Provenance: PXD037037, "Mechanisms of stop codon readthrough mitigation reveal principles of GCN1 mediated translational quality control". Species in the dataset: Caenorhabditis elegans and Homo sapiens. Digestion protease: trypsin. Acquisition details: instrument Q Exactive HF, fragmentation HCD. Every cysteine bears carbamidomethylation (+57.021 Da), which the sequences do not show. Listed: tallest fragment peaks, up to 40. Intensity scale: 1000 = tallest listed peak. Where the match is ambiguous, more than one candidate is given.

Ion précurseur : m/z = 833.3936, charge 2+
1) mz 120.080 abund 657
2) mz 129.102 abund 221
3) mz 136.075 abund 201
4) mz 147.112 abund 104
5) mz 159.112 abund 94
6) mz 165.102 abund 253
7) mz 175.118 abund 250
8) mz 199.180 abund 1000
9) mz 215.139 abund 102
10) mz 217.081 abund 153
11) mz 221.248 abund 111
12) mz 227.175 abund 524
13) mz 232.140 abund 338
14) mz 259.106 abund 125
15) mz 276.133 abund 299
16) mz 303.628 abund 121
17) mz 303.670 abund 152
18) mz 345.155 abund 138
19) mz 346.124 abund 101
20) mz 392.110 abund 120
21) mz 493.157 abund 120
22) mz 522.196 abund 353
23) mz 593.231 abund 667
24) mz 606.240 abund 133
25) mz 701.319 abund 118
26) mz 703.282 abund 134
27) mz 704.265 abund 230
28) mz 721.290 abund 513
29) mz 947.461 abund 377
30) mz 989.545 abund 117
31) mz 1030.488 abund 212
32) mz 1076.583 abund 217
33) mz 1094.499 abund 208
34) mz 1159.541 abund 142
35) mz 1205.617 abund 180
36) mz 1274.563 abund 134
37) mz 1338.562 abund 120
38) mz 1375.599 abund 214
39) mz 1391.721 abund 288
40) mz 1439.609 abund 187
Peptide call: unassigned